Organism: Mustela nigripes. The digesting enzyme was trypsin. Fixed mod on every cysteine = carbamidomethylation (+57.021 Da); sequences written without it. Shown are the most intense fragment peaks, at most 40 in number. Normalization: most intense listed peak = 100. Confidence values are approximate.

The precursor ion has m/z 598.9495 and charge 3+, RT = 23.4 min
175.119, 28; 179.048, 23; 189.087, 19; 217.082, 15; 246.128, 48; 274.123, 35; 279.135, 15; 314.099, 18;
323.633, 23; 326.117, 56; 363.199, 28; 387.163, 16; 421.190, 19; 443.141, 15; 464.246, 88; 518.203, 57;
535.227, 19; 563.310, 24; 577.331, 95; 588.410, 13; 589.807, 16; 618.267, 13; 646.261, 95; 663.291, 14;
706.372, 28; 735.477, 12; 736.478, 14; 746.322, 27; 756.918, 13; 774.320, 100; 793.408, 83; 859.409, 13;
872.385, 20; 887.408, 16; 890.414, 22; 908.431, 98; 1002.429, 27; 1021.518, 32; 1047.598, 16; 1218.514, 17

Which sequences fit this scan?
* DRDMQQLDSELTSTR: near certain

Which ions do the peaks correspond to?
[(175.119, "y1+"), (189.087, "int(TS)"), (217.082, "int(SE)"), (323.633, "b5++"), (363.199, "y3+"), (387.163, "b3+"), (464.246, "y4+"), (518.203, "b4+"), (577.331, "y5+"), (618.267, "a5+"), (646.261, "b5+"), (706.372, "y6+"), (746.322, "a6+"), (774.320, "b6+"), (793.408, "y7+"), (859.409, "a7+"), (887.408, "b7+"), (890.414, "y8-H2O+"), (908.431, "y8+"), (1002.429, "b8+"), (1021.518, "y9+"), (1218.514, "b10+")]

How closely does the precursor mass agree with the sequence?
Referenced to the computed m/z of 598.9477, the error is +2.9 ppm.